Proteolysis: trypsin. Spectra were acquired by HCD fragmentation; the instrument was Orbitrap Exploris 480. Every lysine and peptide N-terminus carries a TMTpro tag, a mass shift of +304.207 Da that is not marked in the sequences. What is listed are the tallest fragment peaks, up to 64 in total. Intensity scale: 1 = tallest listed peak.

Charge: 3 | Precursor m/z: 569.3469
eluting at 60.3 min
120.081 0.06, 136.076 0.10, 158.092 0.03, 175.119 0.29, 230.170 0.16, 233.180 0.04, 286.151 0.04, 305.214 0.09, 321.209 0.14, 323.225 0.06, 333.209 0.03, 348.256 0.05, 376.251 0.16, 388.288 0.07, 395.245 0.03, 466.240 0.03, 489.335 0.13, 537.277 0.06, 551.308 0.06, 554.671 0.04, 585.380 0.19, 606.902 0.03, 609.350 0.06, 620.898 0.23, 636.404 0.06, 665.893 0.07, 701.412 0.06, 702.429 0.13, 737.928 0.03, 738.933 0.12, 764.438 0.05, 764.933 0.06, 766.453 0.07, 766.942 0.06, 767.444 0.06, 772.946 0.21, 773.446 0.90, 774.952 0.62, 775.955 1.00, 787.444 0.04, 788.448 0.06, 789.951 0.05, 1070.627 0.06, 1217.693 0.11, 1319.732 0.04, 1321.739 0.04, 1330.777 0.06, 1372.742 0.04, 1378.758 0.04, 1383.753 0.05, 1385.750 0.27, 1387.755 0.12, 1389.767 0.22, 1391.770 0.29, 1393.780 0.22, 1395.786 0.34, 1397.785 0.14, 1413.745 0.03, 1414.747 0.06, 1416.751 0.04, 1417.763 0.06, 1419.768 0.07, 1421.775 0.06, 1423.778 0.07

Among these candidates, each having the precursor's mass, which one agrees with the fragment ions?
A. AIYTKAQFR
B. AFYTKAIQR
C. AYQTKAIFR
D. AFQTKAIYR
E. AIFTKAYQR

Final answer: E, AIFTKAYQR.

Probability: 99%
What each peak is: y1 at 175.119, b6++ at 620.898, b5++ at 585.380, b1 at 376.251, b2 at 489.335, b7++ at 702.429, y7 at 1217.693, imm Y at 136.076, tag ion at 305.214, b8++ at 766.453, y8++ at 665.893, y7++ at 609.350, b3 at 636.404, y8 at 1330.777, y6 at 1070.627, y4 at 537.277, imm F at 120.081, a1 at 348.256, y2-NH3 at 286.151, y3 at 466.240, y1-NH3 at 158.092